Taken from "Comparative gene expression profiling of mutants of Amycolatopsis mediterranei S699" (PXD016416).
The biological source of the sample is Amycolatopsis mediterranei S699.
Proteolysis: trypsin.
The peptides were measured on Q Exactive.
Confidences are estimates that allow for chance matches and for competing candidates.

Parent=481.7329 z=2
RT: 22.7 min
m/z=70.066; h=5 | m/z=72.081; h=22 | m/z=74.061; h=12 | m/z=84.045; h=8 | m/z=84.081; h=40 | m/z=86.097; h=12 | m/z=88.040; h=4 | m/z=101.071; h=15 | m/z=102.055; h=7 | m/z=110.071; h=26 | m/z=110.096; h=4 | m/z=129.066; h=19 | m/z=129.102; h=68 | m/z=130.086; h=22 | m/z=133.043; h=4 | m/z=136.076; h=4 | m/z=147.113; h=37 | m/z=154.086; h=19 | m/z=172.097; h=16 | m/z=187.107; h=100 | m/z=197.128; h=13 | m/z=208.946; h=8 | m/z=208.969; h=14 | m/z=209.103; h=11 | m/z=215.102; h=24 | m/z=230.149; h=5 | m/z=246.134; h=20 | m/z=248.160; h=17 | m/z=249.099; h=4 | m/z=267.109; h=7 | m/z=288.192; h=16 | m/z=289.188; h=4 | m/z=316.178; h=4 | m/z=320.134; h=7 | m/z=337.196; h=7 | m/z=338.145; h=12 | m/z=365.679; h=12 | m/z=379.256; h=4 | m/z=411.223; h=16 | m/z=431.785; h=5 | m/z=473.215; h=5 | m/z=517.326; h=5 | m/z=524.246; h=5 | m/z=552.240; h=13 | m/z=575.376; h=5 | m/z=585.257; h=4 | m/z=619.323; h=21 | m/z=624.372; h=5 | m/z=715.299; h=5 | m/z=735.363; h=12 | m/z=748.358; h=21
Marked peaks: y1 147.113, y2 248.160, y3 411.223, y5 619.323, y6 748.358, b2 215.102, b5 552.240, b6 715.299, y1-H2O 129.102, y1-NH3 130.086, y2-H2O 230.149, y6-H2O^2 365.679, a1 88.040, a2 187.107, a5 524.246, parent-NH3^2 473.215, HA internal 209.103, EH-H2O internal 249.099, EH internal 267.109, EHA-H2O internal 320.134, EHA internal 338.145, Imm-V 72.081, Imm-T 74.061, Imm-E-H2O 84.045, Imm-K-NH3 84.081, Imm-E 102.055, Imm-H 110.071, Imm-Y 136.076
ID: DVEHAYTK
Probability correct: 99%
Modifications: none
Intensity explained: 71%
Bond coverage: 5 of 7
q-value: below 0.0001
Protein: Dihydroxy-acid dehydratase (ilvD, A0A9R0U763)
Location: 413-420
Observed mass: 961.451 Da
Order not fixed by the main ion series: D1-V2, H4-A5